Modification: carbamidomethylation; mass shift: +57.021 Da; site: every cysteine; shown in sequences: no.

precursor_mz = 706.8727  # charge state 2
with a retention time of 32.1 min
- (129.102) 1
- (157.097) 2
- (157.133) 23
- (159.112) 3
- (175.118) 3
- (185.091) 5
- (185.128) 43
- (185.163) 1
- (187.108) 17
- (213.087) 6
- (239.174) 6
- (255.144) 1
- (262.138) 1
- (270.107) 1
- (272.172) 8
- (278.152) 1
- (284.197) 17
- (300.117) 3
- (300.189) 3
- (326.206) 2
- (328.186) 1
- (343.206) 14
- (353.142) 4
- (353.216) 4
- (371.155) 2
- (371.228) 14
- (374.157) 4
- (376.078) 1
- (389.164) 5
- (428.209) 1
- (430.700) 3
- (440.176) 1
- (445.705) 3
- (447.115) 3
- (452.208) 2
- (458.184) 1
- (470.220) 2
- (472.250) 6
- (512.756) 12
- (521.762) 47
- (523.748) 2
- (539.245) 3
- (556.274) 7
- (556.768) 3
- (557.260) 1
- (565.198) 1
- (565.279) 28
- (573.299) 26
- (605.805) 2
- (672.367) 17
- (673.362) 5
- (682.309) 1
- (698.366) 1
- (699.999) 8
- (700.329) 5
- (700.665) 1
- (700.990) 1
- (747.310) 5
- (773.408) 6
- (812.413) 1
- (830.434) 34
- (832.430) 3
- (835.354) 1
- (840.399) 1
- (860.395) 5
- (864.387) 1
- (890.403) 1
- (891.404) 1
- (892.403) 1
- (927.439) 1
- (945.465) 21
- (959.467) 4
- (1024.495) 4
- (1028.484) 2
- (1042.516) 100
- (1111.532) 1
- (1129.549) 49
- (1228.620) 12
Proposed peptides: {"ALVSPDGTVTEAPR": "99%"}
PTMs: none
Elemental formula: C60H101N17O22
Intensity explained: 84%
From protein: Adenosylhomocysteinase 3 (AHCYL2, Q96HN2)
Neutral mass: 1411.731 Da
Order not fixed by the main ion series: A1-L2
Fragment matches:
175.12	y1
272.17	y2
343.21	y3
472.25	y4
573.30	y5
672.37	y6
773.41	y7
830.43	y8
945.47	y9
1042.52	y10
521.76	y10^2
1129.55	y11
565.28	y11^2
1228.62	y12
185.13	b2
284.20	b3
371.23	b4
255.14	y2-NH3
556.27	y5-NH3
512.76	y10-H2O^2
1111.53	y11-H2O
556.77	y11-NH3^2
605.81	y12-H2O^2
353.22	b4-H2O
157.13	a2
157.10	int(SP-CO)
159.11	int(VS-CO)
185.09	int(SP)
187.11	int(VS)
213.09	int(PD)
270.11	int(PDG)
300.12	int(SPD)
300.19	int(LVS)
371.16	int(PDGT)

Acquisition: Sample source (organism): Homo sapiens. Tandem mass spectra were obtained by HCD.